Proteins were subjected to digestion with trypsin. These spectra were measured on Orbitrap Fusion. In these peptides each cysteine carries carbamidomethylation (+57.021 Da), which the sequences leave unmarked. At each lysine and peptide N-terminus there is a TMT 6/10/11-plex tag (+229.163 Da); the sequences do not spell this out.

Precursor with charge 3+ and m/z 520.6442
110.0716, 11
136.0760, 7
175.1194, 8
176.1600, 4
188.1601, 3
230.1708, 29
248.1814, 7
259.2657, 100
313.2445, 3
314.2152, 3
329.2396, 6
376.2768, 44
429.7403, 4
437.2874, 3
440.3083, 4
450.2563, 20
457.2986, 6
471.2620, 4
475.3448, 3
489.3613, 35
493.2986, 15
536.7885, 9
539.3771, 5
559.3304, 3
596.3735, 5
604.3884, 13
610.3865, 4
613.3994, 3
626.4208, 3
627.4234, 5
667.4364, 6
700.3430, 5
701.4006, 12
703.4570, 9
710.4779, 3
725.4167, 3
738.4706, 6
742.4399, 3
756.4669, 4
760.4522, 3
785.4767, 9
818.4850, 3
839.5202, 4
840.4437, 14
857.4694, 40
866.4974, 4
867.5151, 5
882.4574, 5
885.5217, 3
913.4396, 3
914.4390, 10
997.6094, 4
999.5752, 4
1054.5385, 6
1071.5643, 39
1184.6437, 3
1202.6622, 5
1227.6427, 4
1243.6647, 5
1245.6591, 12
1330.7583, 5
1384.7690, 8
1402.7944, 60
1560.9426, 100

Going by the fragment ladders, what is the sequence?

With a charge of 3+, the precursor at m/z 520.6442 amounts to 1558.911 Da as a neutral molecule.

y-ion ladder, read starting at the C-terminus, from H2O plus a proton (19.018):
y1 376.2768: +357.2590 = K(+229.16)
y2 489.3613: +113.0845 = L/I
y3 604.3884: +115.0271 = D
y4 703.4570: +99.0686 = V
y5 818.4850: +115.0280 = D
The whole peptide (MH+) lies 741.43 above the last y ion, matching a gap that this step does not resolve

The b-ion series, read from the N-terminus, with a start of 1.007 (one proton):
b1 329.2396: +328.2323 = V with the terminal +229.16
b2 457.2986: +128.0590 = Q
b3 613.3994: +156.1008 = R
b4 742.4399: +129.0405 = E
b5 857.4694: +115.0295 = D
b7 1071.5643: +214.0949 = maybe D + V; order not shown
b8 1184.6437: +113.0794 = L/I
(MH+ - H2O) less the final b ion: 357.26 = K(+229.16)

So the match is VQREDVDIK, and its mass works out to 1558.908 Da. Note that the steps do not separate L from I.

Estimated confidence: confident, 99%
Identified fragments:
376.2768,y1
857.4694,b5
1071.5643,b7
489.3613,y2
230.1708,tag ion
840.4437,b5-NH3
604.3884,y3
703.4570,y4
1054.5385,b7-NH3
457.2986,b2
329.2396,b1
596.3735,b3-NH3
1184.6437,b8
725.4167,b4-NH3
613.3994,b3
818.4850,y5
742.4399,b4